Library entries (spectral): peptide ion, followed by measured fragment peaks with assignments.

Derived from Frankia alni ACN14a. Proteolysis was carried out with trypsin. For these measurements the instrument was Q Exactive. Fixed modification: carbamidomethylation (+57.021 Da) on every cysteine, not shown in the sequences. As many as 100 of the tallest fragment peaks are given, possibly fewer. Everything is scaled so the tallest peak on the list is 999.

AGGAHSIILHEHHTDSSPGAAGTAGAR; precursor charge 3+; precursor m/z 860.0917
186.087   152 = b3
225.098   43 = int HS
229.129   73 = y2-NH3
239.113   54 = b4-H2O
262.150   63
275.124   66 = int HH
366.189   353 = y9++
394.183   425 = b5
414.716   58 = y10++
453.221   79 = a6
463.203   145 = b6-H2O
481.214   291 = b6
566.301   45 = a7
576.287   217 = b7-H2O
594.302   295 = b7
598.322   49
603.317   148 = y7
612.315   135 = b12++
666.850   313
669.310   171 = y15-H2O++
669.813   181 = y15-NH3++
678.318   572 = y15++
680.843   201 = b13++
707.385   273 = b8
722.366   63 = b14-H2O++
731.369   187 = y9
737.837   70 = y16-H2O++
746.847   369 = y16++
768.711   70
769.040   155
774.712   130
779.873   65 = b15-H2O++
784.359   154
788.881   247 = b15++
789.386   310 = b15++ M+1
811.377   86 = y17++
820.470   245 = b9
823.389   65 = b16-H2O++
828.432   999 = y10
846.063   62
848.081   167
854.093   617 = parent-H2O+++
857.902   148
861.904   57
866.908   175 = b17-H2O++
875.913   82 = b17++
879.907   245 = y18++
915.464   242 = y11
936.434   206 = y19++
957.527   163 = b10
967.514   56
983.965   53 = y20-H2O++
984.480   159 = y12-H2O
992.984   323 = y20++
1002.497   703 = y12
1041.027   54 = y21-NH3++
1049.521   220 = y21++
1050.025   322 = y21++ M+1
1084.021   157 = y22-H2O++
1085.046   61
1086.561   299 = b11
1093.042   560 = y22++
1117.528   417 = y13
1159.520   67
1161.571   195 = y23++
1200.527   67
1218.571   807 = y14
1223.644   286 = b12
1224.620   166
1225.639   54
1355.641   277 = y15
1492.684   131 = y16
Est. probability: 0.99

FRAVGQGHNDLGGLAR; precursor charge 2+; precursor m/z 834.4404
175.119   479 = y1
216.030   76
287.150   69 = b2-NH3
304.176   138 = b2
358.186   117 = b3-NH3
366.141   45
465.207   43
474.286   40 = b4
482.235   70
500.243   43
586.369   999 = y6
597.808   53 = y12++
626.816   39 = b12++
655.324   157 = b13++
682.851   132 = y14++
697.866   76
701.401   52 = y7
703.341   45 = b14-NH3++
711.865   48 = b14++
747.380   115 = b15++
804.421   127
815.444   44 = y8
816.922   75
817.416   211
825.438   304 = parent-H2O++
825.930   964 = parent-NH3++
1009.516   134 = y10
1082.515   859 = b10
1194.595   75 = y12
1364.700   174 = y14
1465.764   63 = a15
1493.771   67 = b15
1494.733   48
Est. probability: 0.99

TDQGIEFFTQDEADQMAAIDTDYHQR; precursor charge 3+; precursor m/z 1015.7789
213.159   84
217.082   176 = b2
230.113   66 = int TQ
234.109   57
244.093   205 = int DQ
249.124   65 = int FT
254.149   97
277.119   59 = int EF
282.144   87 = int GIE-H2O
299.172   97 = int QGI
300.156   65 = int GIE
301.114   95 = int DQG
303.178   198 = y2
316.113   59 = int DEA
327.130   68 = b3-H2O
329.109   162
345.140   222 = b3
365.182   53
376.192   53
384.150   111 = b4-H2O
385.135   72 = b4-NH3
402.161   402 = b4
410.194   50 = y6++
411.188   109
440.237   230 = y3
470.226   61
474.183   78 = int TQDE
480.210   74
487.252   181 = a5
492.207   59 = int FTQD
497.236   99 = b5-H2O
498.223   72 = b5-NH3
507.225   56
515.247   206 = b5
524.247   59 = y8++
558.260   58
559.195   64
559.767   58 = y9++
595.284   54 = y10++
603.302   510 = y4
622.260   71
626.281   84 = b6-H2O
644.294   101 = b6
660.249   98
709.291   147
718.329   197 = y5
750.309   56
768.315   55
773.349   82 = b7-H2O
788.301   56
791.356   80 = b7
807.324   73
819.375   546 = y6
821.365   58
822.376   195
917.375   75 = y7-NH3
920.413   75 = b8-H2O
934.402   999 = y7
936.397   116
938.427   103 = b8
939.897   54 = y16++
958.967   51
995.420   66 = y17-NH3++
1004.437   59
1006.508   156
1034.530   54
1047.487   627 = y8
1054.450   124 = y18++
1083.432   57
1118.523   845 = y9
1123.043   55
1127.995   112 = y19++
1128.489   182 = y19++ M+1
1148.573   63
1189.561   807 = y10
1192.541   58
1193.505   56
1201.525   102 = y20++
1202.021   165 = y20++ M+1
1249.613   69
1257.047   63 = y21-H2O++
1266.047   142 = y21++
1279.633   54
1287.685   55
1320.602   371 = y11
1337.157   60
1351.103   56 = y23++
1418.679   129
1431.632   157 = y12-NH3
1448.659   269 = y12
1465.693   84
1502.780   73
1563.693   219 = y13
1627.877   103
1634.725   190 = y14
1651.796   71
1763.770   97 = y15
1878.811   118 = y16
1879.791   108
1916.899   56
Est. probability: 0.99

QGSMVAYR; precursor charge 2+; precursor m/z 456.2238
70.066   85
72.081   148 = immonium V
74.061   33
83.061   36
84.045   114 = immonium Q-NH3
84.081   85
86.097   190
101.071   102 = a1
102.055   29
104.054   54 = immonium M
110.072   172
112.087   32 = immonium R-NH3
115.051   40
115.087   16
120.081   999
129.066   16
129.102   287
129.113   13 = immonium R
130.065   13
130.086   17
131.082   46
136.075   70 = immonium Y
140.082   55
141.066   36
143.082   31
147.113   37
157.061   170
157.134   51
158.092   93 = a2
159.078   16
159.092   68
166.062   14
168.077   131 = b2-H2O
169.062   64 = b2-NH3
175.071   158
175.119   317 = y1
186.088   41 = b2
191.085   14
195.088   33
200.140   47
203.066   211
203.121   16
204.134   17
207.112   105
210.091   12
219.081   17
232.141   36
235.107   140
255.109   37 = b3-H2O
256.094   36 = b3-NH3
258.174   82
273.122   27 = b3
280.632   18
290.163   15
293.125   90
294.108   15
302.145   50
304.129   27
311.135   286
316.153   24
319.172   158
321.156   48 = y2-NH3
332.124   30
338.181   98 = y2
341.192   14
350.133   55
366.212   49
371.196   16
386.149   16 = b4-H2O
387.133   55 = b4-NH3
392.193   28 = y7++
409.220   457 = y3
418.246   49
425.736   32
434.741   126
438.214   57
447.156   17
447.220   460 = parent-H2O++
450.894   13
451.229   15
458.214   15
475.262   436
476.194   12
485.219   29 = b5-H2O
498.254   14
508.289   335 = y4
508.373   14
515.344   13
527.781   28
544.282   28
556.294   54
562.295   577
569.299   15
572.277   17
620.318   29
639.327   79 = y5
691.352   12
709.365   139
726.364   108 = y6
783.380   43 = y7
Est. probability: 0.99

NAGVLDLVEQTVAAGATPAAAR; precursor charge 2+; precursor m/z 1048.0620
158.093   44 = a2
175.119   160 = y1
186.088   291 = b2
199.180   40
211.144   30
226.119   48
227.175   36
228.134   68 = int AGV
229.118   56 = int LD
243.109   366 = b3
246.157   55 = y2
256.166   28
297.155   41
298.212   35
311.172   48 = int PAAA
314.182   130 = a4
317.193   57 = y3
325.151   50 = b4-NH3
328.188   55 = int VLD
339.166   42
342.175   291 = b4
343.170   31
385.207   66 = int GVLD
410.242   60
427.266   29 = a5
438.234   102 = b5-NH3
441.269   33 = int VLDL
455.261   71 = b5
456.246   70
466.231   33
468.258   60 = y5-NH3
485.284   506 = y5
498.290   33
524.294   33
535.249   72
536.232   35
542.302   44
552.275   78 = b6-H2O
553.263   149 = b6-NH3
567.281   38
569.326   44
570.289   191 = b6
586.331   226 = y6
597.365   46
624.336   33
638.354   58
648.344   41 = y14-H2O++
652.329   48
655.377   53 = a7
657.368   103 = y7
665.367   54 = b7-H2O
666.348   227 = b7-NH3
669.362   39
682.339   28
683.374   156 = b7
714.390   661 = y8
737.420   35
747.406   30
764.435   34 = b8-H2O
765.417   145 = b8-NH3
767.401   31
782.441   123 = b8
785.427   466 = y9
856.465   758 = y10
870.012   47
870.510   77
894.464   42 = b9-NH3
911.486   62 = b9
937.501   29
955.533   427 = y11
1038.560   31
1039.541   66 = b10
1056.582   473 = y12
1122.584   79 = b11-H2O
1123.567   44 = b11-NH3
1140.595   37 = b11
1166.625   64 = y13-H2O
1167.615   79 = y13-NH3
1184.642   407 = y13
1193.723   60
1221.647   33 = b12-H2O
1244.671   49
1264.654   29
1281.622   42
1282.615   43
1295.676   121 = y14-H2O
1313.683   999 = y14
1315.668   32
1321.698   30
1352.652   46
1353.659   55
1394.738   41 = y15-H2O
1395.762   59
1412.752   541 = y15
1525.838   212 = y16
1579.781   40
1580.766   53
1623.841   29 = y17-NH3
1640.862   331 = y17
1753.953   227 = y18
Est. probability: 0.99